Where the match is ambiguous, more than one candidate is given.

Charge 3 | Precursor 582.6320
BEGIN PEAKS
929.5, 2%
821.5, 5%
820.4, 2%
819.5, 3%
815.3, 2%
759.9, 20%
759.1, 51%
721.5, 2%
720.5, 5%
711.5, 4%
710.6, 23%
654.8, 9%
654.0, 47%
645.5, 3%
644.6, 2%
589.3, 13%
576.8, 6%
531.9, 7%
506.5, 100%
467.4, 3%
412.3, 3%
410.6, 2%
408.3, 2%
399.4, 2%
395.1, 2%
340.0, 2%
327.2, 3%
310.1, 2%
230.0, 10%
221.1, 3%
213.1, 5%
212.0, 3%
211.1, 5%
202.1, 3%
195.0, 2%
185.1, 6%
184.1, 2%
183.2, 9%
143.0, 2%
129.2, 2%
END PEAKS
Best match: DNPIEDELVFRVGSR
ID confidence: 99%
Other candidates: none
Chemical formula: C75H120N22O26; Mass error: -0.1 ppm; Bonds covered: 6 of 14; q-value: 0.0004; Protein match: Tripartite motif-containing protein 3 (Trim3, Q9R1R2); Precursor neutral mass: 1744.874 Da; Residues whose order the peaks leave open: D1-N2, L8-R15
Annotated peaks:
BEGIN PEAKS
929.5, 2% unknown
821.5, 5% unknown
820.4, 2% unknown
819.5, 3% unknown
815.3, 2% unknown
759.9, 20% unknown
759.1, 51% y13++
721.5, 2% unknown
720.5, 5% unknown
711.5, 4% unknown
710.6, 23% y12++
654.8, 9% unknown
654.0, 47% y11++
645.5, 3% unknown
644.6, 2% unknown
589.3, 13% y10++
576.8, 6% p-H2O+++
531.9, 7% y9++
506.5, 100% y13+++
467.4, 3% y8++
412.3, 3% a4
410.6, 2% unknown
408.3, 2% unknown
399.4, 2% unknown
395.1, 2% unknown
340.0, 2% unknown
327.2, 3% b3
310.1, 2% b3-NH3
230.0, 10% b2
221.1, 3% unknown
213.1, 5% b2-NH3
212.0, 3% unknown
211.1, 5% unknown
202.1, 3% a2
195.0, 2% unknown
185.1, 6% unknown
184.1, 2% unknown
183.2, 9% unknown
143.0, 2% unknown
129.2, 2% unknown
END PEAKS

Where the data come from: This one is from Mus musculus. Sample conditions: strain: Swiss; material: brain synaptic membrane fraction; time: postnatal day 15; extract: immunoprecipitation, on-bead tryptic digest. Protein digestion was performed with trypsin. For these measurements the instrument was Orbitrap Fusion Lumos and fragmentation was done by HCD. Fragment tolerance: 0.5 m/z.